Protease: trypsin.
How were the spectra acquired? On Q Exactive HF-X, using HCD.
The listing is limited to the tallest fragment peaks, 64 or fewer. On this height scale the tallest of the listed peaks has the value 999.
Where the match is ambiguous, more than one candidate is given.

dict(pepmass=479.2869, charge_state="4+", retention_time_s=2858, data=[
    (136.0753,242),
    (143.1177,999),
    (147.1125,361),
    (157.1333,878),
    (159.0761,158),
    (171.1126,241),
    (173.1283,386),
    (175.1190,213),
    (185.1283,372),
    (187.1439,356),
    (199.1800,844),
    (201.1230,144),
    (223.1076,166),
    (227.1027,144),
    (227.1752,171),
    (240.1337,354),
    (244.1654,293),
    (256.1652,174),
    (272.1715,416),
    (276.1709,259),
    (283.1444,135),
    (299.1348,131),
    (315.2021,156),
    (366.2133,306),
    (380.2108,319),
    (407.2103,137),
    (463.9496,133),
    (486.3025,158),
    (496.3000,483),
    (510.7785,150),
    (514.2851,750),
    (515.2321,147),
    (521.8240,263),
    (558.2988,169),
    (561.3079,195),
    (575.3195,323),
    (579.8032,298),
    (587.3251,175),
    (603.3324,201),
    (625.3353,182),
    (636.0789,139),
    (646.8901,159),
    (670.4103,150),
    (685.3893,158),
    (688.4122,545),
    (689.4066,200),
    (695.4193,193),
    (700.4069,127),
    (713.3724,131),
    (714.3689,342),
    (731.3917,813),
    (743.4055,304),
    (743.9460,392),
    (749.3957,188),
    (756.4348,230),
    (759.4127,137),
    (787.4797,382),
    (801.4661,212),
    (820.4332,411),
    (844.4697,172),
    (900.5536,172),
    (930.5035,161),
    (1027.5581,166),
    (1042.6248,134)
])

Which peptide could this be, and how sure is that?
{"GLEKPPHLAALVLARGGSK": "near certain"}

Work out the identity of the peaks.
a2 143.1177
y1 147.1125
b2 171.1126
internal LAA 256.1652
b7(2+) 380.2108
y14(3+) 463.9496
y10(2+) 486.3025
y15(3+) 496.3000
y11(2+) 521.8240
y6-NH3 558.2988
y6 575.3195
internal PPHLAA 587.3251
y13(2+) 646.8901
b13(2+) 670.4103
y7 688.4122
y14(2+) 695.4193
y15(2+) 743.9460
b7 759.4127
y8 787.4797
y9 900.5536
y11 1042.6248
Probably mixed in: FKMPEMNIKAPK, 3+, precursor 478.59. Ions: y2 244.1654, b2 276.1709, y3 315.2021, b3 407.2103, y7 801.4661, y8 930.5035, y9 1027.5581